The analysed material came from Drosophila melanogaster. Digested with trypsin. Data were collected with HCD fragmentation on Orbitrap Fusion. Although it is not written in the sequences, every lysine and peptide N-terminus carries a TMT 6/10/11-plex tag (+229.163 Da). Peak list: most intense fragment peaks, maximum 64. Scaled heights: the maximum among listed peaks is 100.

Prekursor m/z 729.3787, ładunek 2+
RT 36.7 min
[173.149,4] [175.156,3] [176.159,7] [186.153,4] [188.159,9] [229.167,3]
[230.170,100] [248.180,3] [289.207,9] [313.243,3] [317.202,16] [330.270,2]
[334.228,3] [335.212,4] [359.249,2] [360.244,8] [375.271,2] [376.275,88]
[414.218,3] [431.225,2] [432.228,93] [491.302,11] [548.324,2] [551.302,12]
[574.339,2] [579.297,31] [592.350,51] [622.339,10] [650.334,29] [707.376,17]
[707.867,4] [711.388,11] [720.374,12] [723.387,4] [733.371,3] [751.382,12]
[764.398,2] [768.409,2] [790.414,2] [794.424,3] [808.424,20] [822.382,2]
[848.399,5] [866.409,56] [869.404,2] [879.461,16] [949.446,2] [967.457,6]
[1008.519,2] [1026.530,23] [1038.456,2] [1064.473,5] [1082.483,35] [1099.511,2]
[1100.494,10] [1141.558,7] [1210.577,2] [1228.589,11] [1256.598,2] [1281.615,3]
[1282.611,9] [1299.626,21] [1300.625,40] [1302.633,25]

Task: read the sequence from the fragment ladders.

The precursor m/z of 729.3787 at charge 2+ translates to a neutral mass of 1456.743 Da.

The y series is read from the C-terminus and starts from water plus a proton (19.018):
y1 376.275: +357.257 = K(+229.16)
y2 491.302: +115.027 = D
y3 592.350: +101.048 = T
y4 707.376: +115.026 = D
y5 808.424: +101.048 = T
y6 879.461: +71.037 = A
y7 1026.530: +147.069 = F
y8 1141.558: +115.028 = D
Mass difference, last y ion to MH+: 316.19 = S with the terminal +229.16

b ions in order from the N-terminus, measured from a proton (1.007):
b1 317.202: +316.195 = S with the terminal +229.16
b2 432.228: +115.026 = D
b3 579.297: +147.069 = F
b4 650.334: +71.037 = A
b5 751.382: +101.048 = T
b6 866.409: +115.027 = D
b7 967.457: +101.048 = T
b8 1082.483: +115.026 = D
Taking water and the last b ion from MH+ leaves 357.26 = K(+229.16)

Peptide matched to the spectrum: SDFATDTDK, computed mass 1456.745 Da.

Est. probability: 99%
Labelled peaks: 376.275 [y1 +K]; 491.302 [y2 +D]; 592.350 [y3 +T]; 707.376 [y4 +D]; 808.424 [y5 +T]; 879.461 [y6 +A]; 1026.530 [y7 +F]; 1141.558 [y8 +D]; 317.202 [b1 +S]; 432.228 [b2 +D]; 579.297 [b3 +F]; 650.334 [b4 +A]; 751.382 [b5 +T]; 866.409 [b6 +D]; 967.457 [b7 +T]; 1082.483 [b8 +D]; 359.249 [y1-NH3]; 574.339 [y3-H2O]; 790.414 [y5-H2O]; 431.225 [y6-H2O 2+]; 1008.519 [y7-H2O]; 414.218 [b2-H2O]; 733.371 [b5-H2O]; 848.399 [b6-H2O]; 949.446 [b7-H2O]; 1064.473 [b8-H2O]; 289.207 [a1]; 551.302 [a3]; 622.339 [a4]; 723.387 [a5]; 720.374 [parent-H2O 2+]; 230.170 [cleaved tag]